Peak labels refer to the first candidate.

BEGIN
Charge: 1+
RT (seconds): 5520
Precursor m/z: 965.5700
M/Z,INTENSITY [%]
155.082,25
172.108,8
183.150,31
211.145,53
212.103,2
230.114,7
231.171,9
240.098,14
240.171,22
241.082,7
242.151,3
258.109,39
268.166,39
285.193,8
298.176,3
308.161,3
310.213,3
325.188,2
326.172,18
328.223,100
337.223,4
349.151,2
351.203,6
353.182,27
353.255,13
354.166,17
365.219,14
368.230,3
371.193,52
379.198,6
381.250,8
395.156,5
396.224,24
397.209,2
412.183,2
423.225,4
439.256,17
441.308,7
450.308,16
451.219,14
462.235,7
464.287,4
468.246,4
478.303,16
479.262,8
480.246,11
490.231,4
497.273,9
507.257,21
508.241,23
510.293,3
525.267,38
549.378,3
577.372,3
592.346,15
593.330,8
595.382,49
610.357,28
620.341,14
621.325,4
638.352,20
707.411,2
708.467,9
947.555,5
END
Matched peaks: y2 231.17; y3 328.22; y4 441.31; y6 595.38; y7 708.47; b2 258.11; b3 371.19; b4 468.25; b5 525.27; b6 638.35; y3-H2O 310.21; b4-NH3 451.22; b5-H2O 507.26; b5-NH3 508.24; b6-H2O 620.34; b6-NH3 621.33; a2 230.11; a5 497.27; a6 610.36; precursor-H2O 947.56; int(PG) 155.08; int(LP-CO) 183.15; int(LP) 211.15; int(LPG) 268.17; int(PGLP) 365.22; int(LPGL) 381.25; int(ELPG) 397.21; int(PGLPL) 478.30
Assignment: QELPGLPLV
Probability correct: 0.99
Modifications: none
Formula: C45H76N10O13
Intensity explained: 68%
Bond coverage: 6 of 8
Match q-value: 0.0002
Protein: Protein SON (SON, P18583)
Location: 477-485
Protein's organism: Homo sapiens

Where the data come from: The sample originates from Homo sapiens. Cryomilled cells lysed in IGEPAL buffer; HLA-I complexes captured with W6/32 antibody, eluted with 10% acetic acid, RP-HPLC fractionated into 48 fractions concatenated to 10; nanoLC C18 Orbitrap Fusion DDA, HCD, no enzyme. No protease was added before measurement. Acquisition was done on Orbitrap Fusion.